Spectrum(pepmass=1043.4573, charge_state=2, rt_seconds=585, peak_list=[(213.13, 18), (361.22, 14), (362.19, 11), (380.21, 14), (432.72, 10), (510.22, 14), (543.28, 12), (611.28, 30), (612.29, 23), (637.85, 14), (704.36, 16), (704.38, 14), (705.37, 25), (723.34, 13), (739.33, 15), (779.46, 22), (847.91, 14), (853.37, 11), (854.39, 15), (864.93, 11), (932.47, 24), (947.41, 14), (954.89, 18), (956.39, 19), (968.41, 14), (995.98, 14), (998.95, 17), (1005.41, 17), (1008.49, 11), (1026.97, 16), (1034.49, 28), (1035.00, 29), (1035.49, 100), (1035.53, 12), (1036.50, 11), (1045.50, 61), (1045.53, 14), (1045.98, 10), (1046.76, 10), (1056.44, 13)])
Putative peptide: [Acetyl]-TTDNHQNDSVLDQQSGER
Match confidence: good, 90%
Chemical formula: C81H128N28O37
Calculated monoisotopic mass: 2084.8995 Da
Mass error: +0.3 ppm
Intensity explained: 20%
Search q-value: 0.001
Protein match: Vacuolar protein sorting-associated protein 41 (VPS41, P38959)
Residues: 2-19
Protein's organism: Saccharomyces cerevisiae
Order not fixed by the main ion series: T1-H5, S9-V10, L11-D12, Q13-S15, G16-R18
Interpreted peaks: 611.28 [b5], 1034.49 [parent-H2O^2], 932.47 [y8], 704.36 [y6], 739.33 [b6], 968.41 [b8], 361.22 [y3], 853.37 [b7]

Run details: Derived from Saccharomyces cerevisiae. The sample: strain: BY4741; material: isolated vacuoles; genotype: vps35 deletion; time: stationary phase. Proteins were digested with trypsin. MS2 resolution: low (0.5 m/z tolerance).